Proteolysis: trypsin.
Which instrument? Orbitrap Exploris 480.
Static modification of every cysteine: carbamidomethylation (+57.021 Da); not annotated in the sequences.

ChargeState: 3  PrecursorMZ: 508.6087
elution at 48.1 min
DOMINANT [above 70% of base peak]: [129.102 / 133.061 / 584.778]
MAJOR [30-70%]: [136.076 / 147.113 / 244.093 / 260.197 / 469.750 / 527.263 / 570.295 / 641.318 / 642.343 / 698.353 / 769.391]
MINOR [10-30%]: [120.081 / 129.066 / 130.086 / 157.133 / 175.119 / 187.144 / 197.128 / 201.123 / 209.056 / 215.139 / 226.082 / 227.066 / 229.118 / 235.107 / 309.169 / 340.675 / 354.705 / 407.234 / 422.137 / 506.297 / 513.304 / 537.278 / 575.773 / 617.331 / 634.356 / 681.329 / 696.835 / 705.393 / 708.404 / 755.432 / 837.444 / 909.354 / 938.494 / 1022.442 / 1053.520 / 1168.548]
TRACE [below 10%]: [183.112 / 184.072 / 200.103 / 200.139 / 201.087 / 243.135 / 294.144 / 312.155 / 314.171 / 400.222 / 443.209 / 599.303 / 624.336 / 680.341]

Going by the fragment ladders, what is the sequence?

Precursor (3+) at m/z 508.6087: neutral mass 1522.804 Da.

Start at 19.018 (water plus a proton) and follow the y series from the C-terminus:
y1 147.113: +128.095 = K
y2 260.197: +113.084 = L/I
y3 407.234: +147.037 = M(+15.99)
y4 570.295: +163.061 = Y
y5 698.353: +128.058 = Q
y6 769.391: +71.038 = A
Taking the last y ion from MH+ leaves 754.42 = an unresolved gap

b ladder, read from the N-terminal end, beginning with a proton (1.007):
b2 200.139: +199.132 = a gap consistent with A + K
b4 400.222: +200.083 = a gap consistent with A + E
b5 513.304: +113.082 = L/I
b6 642.343: +129.039 = E
b7 755.432: +113.089 = L/I

Result: <199.132><200.083>LELAQYM(+15.99)LK, incomplete where a mass is shown. Read L as L or I.

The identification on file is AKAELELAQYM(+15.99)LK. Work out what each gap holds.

199.132 Da is AK, whose residues add up to 199.132.
200.083 Da is AE, whose residues add up to 200.080.
Total: 1522.807 Da calculated, 1522.804 Da from the precursor.

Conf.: 99%
Fragment ions: 129.102 y1-H2O, 130.086 y1-NH3, 136.076 imm Y, 147.113 y1, 183.112 b2-NH3, 200.139 b2, 260.197 y2, 314.171 internal AEL, 400.222 b4, 407.234 y3, 506.297 y4-CH4SO, 513.304 b5, 570.295 y4, 624.336 b6-H2O, 634.356 y5-CH4SO, 642.343 b6, 681.329 y5-NH3, 698.353 y5, 705.393 y6-CH4SO, 755.432 b7, 769.391 y6